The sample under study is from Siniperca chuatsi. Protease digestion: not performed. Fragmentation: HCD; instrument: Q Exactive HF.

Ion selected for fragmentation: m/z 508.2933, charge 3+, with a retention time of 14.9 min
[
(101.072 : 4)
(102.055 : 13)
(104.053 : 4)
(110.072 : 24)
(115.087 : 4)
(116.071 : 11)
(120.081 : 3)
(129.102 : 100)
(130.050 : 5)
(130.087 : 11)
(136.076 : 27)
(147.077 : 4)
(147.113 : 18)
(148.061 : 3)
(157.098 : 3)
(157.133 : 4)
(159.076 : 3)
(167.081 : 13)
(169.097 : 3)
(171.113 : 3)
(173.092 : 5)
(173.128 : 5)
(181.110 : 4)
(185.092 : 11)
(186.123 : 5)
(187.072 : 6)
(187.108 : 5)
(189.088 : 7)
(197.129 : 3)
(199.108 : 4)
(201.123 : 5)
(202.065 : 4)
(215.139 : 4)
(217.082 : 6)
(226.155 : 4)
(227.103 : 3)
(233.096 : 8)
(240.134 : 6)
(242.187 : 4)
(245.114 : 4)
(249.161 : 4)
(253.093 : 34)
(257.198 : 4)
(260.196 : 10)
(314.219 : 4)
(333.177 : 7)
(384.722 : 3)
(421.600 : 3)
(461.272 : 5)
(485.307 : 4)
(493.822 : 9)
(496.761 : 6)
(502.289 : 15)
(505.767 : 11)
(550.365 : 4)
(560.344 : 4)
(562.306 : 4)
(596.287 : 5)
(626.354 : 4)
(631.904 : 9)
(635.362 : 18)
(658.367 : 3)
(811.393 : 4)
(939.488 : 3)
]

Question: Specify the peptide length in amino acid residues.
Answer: The peptide is 13 residues long.

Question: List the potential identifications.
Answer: EMYLKGKLVKKEG, 99%

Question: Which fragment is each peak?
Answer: 136.076 Imm-Y, 502.289 parent-H2O+++, 102.055 a1, 631.904 y11++, 493.822 y9++, 233.096 a2, 333.177 y3, 187.072 y2-H2O, 461.272 y4, 550.365 y10++, 560.344 y5, 485.307 y9-NH3++, 104.053 Imm-M, 314.219 int(KGK), 421.600 y11+++